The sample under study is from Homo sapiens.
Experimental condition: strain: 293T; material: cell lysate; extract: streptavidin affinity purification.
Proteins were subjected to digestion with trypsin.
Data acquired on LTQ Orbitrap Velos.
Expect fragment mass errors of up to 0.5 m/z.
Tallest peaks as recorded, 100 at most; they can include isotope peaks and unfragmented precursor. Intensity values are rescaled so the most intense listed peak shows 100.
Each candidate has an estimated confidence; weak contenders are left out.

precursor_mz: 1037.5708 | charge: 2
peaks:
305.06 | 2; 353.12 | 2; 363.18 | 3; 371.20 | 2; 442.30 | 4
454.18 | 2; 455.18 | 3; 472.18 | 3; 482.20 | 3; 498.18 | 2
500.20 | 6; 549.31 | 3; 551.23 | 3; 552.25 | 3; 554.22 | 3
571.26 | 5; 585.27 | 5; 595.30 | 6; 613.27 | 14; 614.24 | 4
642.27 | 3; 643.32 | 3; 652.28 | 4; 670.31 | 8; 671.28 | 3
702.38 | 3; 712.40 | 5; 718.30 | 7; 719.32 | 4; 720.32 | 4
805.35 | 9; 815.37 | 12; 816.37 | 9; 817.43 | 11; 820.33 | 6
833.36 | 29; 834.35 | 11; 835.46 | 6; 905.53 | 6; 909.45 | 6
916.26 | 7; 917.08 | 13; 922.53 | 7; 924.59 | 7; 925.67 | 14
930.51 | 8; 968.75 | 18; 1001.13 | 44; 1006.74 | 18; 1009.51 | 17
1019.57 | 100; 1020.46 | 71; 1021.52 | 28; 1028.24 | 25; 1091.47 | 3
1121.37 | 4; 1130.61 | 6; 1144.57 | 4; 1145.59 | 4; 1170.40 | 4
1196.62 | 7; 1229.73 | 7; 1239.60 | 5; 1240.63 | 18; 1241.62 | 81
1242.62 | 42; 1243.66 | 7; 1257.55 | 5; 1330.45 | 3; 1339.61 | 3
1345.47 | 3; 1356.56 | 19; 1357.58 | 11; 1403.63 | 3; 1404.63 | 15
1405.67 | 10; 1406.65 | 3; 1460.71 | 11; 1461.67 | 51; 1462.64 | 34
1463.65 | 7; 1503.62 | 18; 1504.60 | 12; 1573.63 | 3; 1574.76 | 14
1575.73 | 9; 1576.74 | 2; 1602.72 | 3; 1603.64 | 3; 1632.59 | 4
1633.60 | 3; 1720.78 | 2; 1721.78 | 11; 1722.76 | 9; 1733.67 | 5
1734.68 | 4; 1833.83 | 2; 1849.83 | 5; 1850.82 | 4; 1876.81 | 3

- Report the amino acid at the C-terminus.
  Arginine (R)

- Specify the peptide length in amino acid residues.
  The peptide has 17 residues.

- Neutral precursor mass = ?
  The value is 2073.127 Da, the product of (m/z − 1.00728) and 2.

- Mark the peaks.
  442.30 → y_3 +K(+4)ER(+6)
571.26 → y_4 +E
817.43 → y_6 +FV
1241.62 → y_10
1461.67 → y_12 +GY
1574.76 → y_13 +I
1721.78 → y_14 +F
1849.83 → y_15 +Q
925.67 → y_15 2+
968.75 → y_16 2+ +S
353.12 → b_3 +HSQ
500.20 → b_4 +F
613.27 → b_5 +I
833.36 → b_7 +GY
1257.55 → b_11
1503.62 → b_13 +FV
1632.59 → b_14 +E
554.22 → y_4-NH3
482.20 → b_4-H2O
595.30 → b_5-H2O
815.37 → b_7-H2O
1239.60 → b_11-H2O
1240.63 → b_11-NH3
1876.81 → b_16-NH3
472.18 → a_4
585.27 → a_5
642.27 → a_6
805.35 → a_7
1404.63 → b_12 or y_11
1028.24 → precursor-H2O 2+
614.24 → b_5 isotope
834.35 → b_7 isotope
1242.62 → y_10 isotope
1462.64 → y_12 isotope
1504.60 → b_13 isotope
1575.73 → y_13 isotope
1633.60 → b_14 isotope
1722.76 → y_14 isotope
1850.82 → y_15 isotope

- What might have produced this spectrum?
  HSQFIGYPITLFVEK(+4)ER(+6) 99%

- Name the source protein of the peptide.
  Heat shock protein HSP 90-alpha (HSP90AA1, P07900), residues 210 to 226.

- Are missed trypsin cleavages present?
  There are none.

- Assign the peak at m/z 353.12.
  The signal at m/z 353.12 is annotated b_3: the first 3 residues (HSQ), charge 1+.

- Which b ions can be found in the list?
  b3, b4, b5, b7, b11, b13 and b14.